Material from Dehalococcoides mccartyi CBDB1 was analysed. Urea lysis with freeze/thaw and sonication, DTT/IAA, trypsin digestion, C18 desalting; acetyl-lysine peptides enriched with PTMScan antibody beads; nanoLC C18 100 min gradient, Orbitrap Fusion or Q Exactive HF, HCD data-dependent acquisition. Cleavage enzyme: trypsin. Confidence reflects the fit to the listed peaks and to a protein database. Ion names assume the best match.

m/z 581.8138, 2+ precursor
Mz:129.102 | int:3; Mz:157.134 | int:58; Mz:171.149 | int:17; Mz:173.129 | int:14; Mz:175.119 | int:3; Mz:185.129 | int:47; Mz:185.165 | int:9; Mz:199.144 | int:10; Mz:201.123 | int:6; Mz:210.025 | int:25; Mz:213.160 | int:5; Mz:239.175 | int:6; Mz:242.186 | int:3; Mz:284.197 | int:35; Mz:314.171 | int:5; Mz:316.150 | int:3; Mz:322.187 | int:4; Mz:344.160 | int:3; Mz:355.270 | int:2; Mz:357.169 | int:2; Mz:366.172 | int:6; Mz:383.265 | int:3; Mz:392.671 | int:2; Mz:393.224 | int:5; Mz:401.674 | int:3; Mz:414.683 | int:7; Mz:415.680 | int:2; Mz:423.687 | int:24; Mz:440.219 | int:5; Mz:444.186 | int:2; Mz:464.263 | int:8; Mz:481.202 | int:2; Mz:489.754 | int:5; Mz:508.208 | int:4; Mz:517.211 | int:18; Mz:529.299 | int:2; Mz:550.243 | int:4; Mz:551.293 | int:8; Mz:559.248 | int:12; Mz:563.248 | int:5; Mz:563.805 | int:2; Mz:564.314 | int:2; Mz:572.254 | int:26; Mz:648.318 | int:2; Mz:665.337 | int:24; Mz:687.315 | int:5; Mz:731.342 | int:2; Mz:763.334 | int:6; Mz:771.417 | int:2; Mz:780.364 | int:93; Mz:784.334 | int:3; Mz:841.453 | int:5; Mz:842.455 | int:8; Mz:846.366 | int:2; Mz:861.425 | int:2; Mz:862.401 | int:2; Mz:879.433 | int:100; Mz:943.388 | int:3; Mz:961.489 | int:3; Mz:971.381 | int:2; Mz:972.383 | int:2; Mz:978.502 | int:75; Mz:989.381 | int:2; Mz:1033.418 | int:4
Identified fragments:
175.119  y1
322.187  y2
393.224  y3
464.263  y4
551.293  y5
665.337  y6
780.364  y7
879.433  y8
440.219  y8++
978.502  y9
489.754  y9++
185.129  b2
284.197  b3
383.265  b4
763.334  y7-NH3
861.425  y8-H2O
862.401  y8-NH3
157.134  a2
355.270  a4
171.149  internal-VV-CO
185.165  internal-IV-CO
199.144  internal-VV
213.160  internal-IV
314.171  internal-VVD
Candidate: AIVVDNSAAFR (prob. 0.99)
PTMs: none; Calculated monoisotopic mass: 1161.6142 Da; Precursor mass error: -1.0 ppm; Matched intensity: 69%; Bond coverage: 9 of 10; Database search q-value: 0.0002; Protein match: Aspartate-semialdehyde dehydrogenase (asd, A0A916KMJ8); Position in protein: 89-99; Stretches of unproven order: A1-I2